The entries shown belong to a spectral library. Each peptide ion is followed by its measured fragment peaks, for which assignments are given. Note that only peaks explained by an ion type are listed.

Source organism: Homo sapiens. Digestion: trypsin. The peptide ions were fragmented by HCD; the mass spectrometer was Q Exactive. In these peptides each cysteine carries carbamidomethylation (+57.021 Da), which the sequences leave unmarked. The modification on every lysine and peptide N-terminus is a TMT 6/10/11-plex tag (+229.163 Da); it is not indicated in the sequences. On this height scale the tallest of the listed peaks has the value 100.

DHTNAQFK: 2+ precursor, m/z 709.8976
[
110.072 -- 34 Imm-H
230.171 -- 100 intact tag
345.198 -- 39 b1
376.276 -- 36 y1
454.262 -- 11 a2
482.258 -- 16 b2
523.345 -- 12 y2
651.408 -- 9 y3
697.348 -- 12 b4
701.388 -- 9 prec-NH3++
722.447 -- 9 y4
740.393 -- 6 a5
768.385 -- 9 b5
836.486 -- 12 y5
896.445 -- 12 b6
937.535 -- 11 y6
1074.590 -- 9 y7
]
Confidence: 99%